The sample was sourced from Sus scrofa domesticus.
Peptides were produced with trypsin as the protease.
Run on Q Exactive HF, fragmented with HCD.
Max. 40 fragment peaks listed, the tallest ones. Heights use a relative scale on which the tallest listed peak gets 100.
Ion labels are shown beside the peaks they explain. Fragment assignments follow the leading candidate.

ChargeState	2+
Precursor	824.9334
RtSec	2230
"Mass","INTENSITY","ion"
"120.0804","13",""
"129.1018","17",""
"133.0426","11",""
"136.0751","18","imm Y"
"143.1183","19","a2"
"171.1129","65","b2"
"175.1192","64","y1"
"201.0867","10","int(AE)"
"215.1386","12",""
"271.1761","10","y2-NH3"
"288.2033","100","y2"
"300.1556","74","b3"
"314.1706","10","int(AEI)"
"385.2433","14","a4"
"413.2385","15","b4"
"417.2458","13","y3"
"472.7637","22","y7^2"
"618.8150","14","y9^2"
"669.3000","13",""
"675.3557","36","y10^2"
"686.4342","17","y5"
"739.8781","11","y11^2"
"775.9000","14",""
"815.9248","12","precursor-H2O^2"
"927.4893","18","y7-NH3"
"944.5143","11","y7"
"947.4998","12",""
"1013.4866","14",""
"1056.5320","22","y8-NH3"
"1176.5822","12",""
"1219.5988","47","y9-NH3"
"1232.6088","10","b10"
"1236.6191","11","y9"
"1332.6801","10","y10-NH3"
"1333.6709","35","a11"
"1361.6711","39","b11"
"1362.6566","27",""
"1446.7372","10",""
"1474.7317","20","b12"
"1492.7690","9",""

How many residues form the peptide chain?
Residue count: 13.

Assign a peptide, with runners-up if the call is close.
VAEIYEEELRELR 0.99

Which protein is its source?
Desmin (DES, P02540), residues 152 to 164; the same sequence is also encoded elsewhere (other genes: 1).

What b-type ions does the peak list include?
b2, b3, b4, b10, b11 and b12.

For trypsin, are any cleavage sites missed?
1; cleavage was missed after R10.

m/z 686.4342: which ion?
For m/z 686.4342, the assignment is y5: the last 5 residues (LRELR), charge 1+.